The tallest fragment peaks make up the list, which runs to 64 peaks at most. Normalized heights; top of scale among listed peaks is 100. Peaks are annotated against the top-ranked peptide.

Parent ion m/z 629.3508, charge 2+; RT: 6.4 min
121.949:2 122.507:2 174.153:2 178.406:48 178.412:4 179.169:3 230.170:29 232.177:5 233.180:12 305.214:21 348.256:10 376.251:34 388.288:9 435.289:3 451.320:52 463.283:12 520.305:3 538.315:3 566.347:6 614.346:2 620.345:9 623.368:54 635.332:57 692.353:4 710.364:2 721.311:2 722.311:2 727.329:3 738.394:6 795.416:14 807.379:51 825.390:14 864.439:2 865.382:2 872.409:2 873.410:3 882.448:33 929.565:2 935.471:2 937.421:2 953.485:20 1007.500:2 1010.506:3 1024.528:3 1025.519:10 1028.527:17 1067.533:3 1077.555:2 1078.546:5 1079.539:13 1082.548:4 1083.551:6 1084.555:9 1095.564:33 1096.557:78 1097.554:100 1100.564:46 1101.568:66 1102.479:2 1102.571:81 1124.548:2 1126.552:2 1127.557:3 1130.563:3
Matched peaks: 451.320 y_1 +K[TMTpro], 566.347 y_2 +D, 623.368 y_3 +G, 738.394 y_4 +D, 795.416 y_5 +G, 882.448 y_6 +S, 376.251 b_1 +[TMTpro]-A, 463.283 b_2 +S, 520.305 b_3 +G, 635.332 b_4 +D, 692.353 b_5 +G, 807.379 b_6 +D, 864.439 y_6-H2O, 348.256 a_1, 435.289 a_2, 620.345 precursor-H2O++, 305.214 whole tag
Peptide candidates:
  [TMTpro]-ASGDGDK[TMTpro] | 99%
Modified residues: a TMTpro tag on the N-terminus and a TMTpro tag on K7
Calculated mass: 1256.6858 Da
Backbone bonds with an ion: 6 of 6
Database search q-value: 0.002
Source protein: Aspartate aminotransferase, mitochondrial (GOT2, P00505)
Residues: 250-256
Protein's organism: Homo sapiens
Peptide ends: one end was not made by the enzyme

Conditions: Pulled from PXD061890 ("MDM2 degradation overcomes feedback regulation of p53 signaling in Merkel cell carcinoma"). The material is from Homo sapiens. The enzyme used for digestion was trypsin. Fragmentation was carried out by HCD, with Orbitrap Fusion Lumos as the instrument.